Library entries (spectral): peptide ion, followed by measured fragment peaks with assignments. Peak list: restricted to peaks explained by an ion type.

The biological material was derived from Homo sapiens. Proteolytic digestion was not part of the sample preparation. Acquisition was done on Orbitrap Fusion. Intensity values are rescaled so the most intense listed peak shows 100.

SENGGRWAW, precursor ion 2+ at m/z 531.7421
102.0547/1% "E immonium"; 159.0920/8% "W immonium"; 189.0871/31% "a2"; 205.0976/11% "y1"; 217.0823/16% "b2"; 276.1343/2% "y2"; 385.1948/4% "int(NGGR)"; 584.2426/2% "b6-NH3";
601.2697/9% "b6"; 675.3376/9% "y5"; 732.3585/46% "y6"; 759.3563/7% "a7"; 769.3342/2% "b7-H2O"; 787.3552/7% "b7"; 829.3733/20% "y7-NH3"; 830.3899/21% "a8";
841.3619/1% "b8-NH3"; 846.4011/100% "y7"; 858.3879/12% "b8"; 958.4186/4% "y8-NH3"
Confidence in the match: 99%

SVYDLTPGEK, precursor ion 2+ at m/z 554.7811
129.1024/8% "y1-H2O"; 136.0761/32% "Y immonium"; 155.0817/2% "int(PG)"; 159.1130/83% "a2"; 187.1079/15% "b2"; 201.1238/2% "int(DL-CO)"; 229.1190/2% "int(DL)"; 251.1027/3% "int(YD-CO)";
258.1443/2% "y2-H2O"; 279.0974/10% "int(YD)"; 284.1246/9% "int(PGE)"; 333.1772/7% "y3"; 392.1830/2% "int(YDL)"; 412.2195/6% "y4-H2O"; 430.2303/100% "y4"; 465.1996/2% "b4";
531.2762/17% "y5"; 626.3501/3% "y6-H2O"; 644.3621/20% "y6"; 759.3884/28% "y7"; 904.4408/6% "y8-H2O"; 922.4543/50% "y8"
Confidence in the match: 99%

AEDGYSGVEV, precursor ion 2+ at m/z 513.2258
118.0863/53% "y1"; 129.1022/12% "int(GV-CO)"; 136.0757/47% "Y immonium"; 157.0973/11% "int(GV)"; 173.0923/25% "a2"; 201.0875/19% "b2"; 226.1192/5% "int(SGV-H2O)"; 229.1186/100% "y2-H2O";
244.1291/11% "int(SGV)"; 247.1297/8% "y2"; 251.1027/5% "int(YS)"; 290.1135/6% "int(GYS-H2O)"; 308.1244/9% "int(GYS)"; 316.1145/7% "b3"; 336.1201/7% "int(DGY)"; 345.1405/5% "a4";
373.1364/7% "b4"; 373.1721/4% "int(SGVE)"; 605.2209/7% "b6-H2O"; 652.2584/5% "a7"; 662.2372/11% "b7-H2O"; 680.2500/11% "b7"; 761.3119/5% "b8-H2O"; 779.3246/5% "b8"
Confidence in the match: 99%

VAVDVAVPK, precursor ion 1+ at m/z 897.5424
143.1176/2% "a2"; 147.1131/4% "y1"; 171.1126/20% "b2"; 215.1029/5% "int(VD)"; 226.1544/3% "y2-H2O"; 244.1657/45% "y2"; 270.1812/25% "b3"; 286.1400/40% "int(AVD)";
314.1725/14% "int(VDV)"; 343.2346/7% "y3"; 357.2133/13% "a4"; 367.1990/5% "b4-H2O"; 385.2081/100% "b4"; 414.2717/6% "y4"; 456.2796/9% "a5"; 466.2664/5% "b5-H2O";
484.2765/46% "b5"; 513.3407/5% "y5"; 527.3190/16% "a6"; 555.3140/96% "b6"; 654.3802/8% "b7"
Confidence in the match: 99%

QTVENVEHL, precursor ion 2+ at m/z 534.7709
101.0700/11% "a1"; 102.0549/14% "E immonium"; 110.0713/81% "H immonium"; 202.1186/9% "a2"; 212.1032/25% "b2-H2O"; 213.0874/8% "b2-NH3"; 230.1137/11% "b2"; 244.0934/8% "int(EN)";
249.0990/20% "int(EH-H2O)"; 251.1509/15% "y2-H2O"; 267.1092/26% "int(EH)"; 269.1613/100% "y2"; 311.1716/11% "b3-H2O"; 343.1612/13% "int(VEN)"; 366.1793/5% "int(VEH)"; 380.1933/27% "y3-H2O";
398.2042/32% "y3"; 480.2217/10% "int(NVEH)"; 497.2736/18% "y4"; 554.2578/41% "b5-H2O"; 594.2947/6% "y5-NH3"; 611.3164/38% "y5"; 653.3271/37% "b6-H2O"; 722.3486/36% "y6-H2O";
723.3308/14% "y6-NH3"; 740.3591/48% "y6"; 782.3705/82% "b7-H2O"; 839.4292/37% "y7"; 919.4259/25% "b8-H2O"; 940.4773/10% "y8"
Confidence in the match: 99%

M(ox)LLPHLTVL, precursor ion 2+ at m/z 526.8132
110.0711/7% "H immonium"; 132.1019/3% "y1"; 233.1322/100% "a2"; 261.1273/34% "b2"; 310.2135/10% "b3-CH4SO"; 374.2112/48% "b3"; 494.8130/6% "prec-CH4SO(2+)"; 679.4149/35% "y6";
721.4011/30% "b6"; 792.4978/49% "y7"; 905.5751/9% "y8"
Confidence in the match: 99%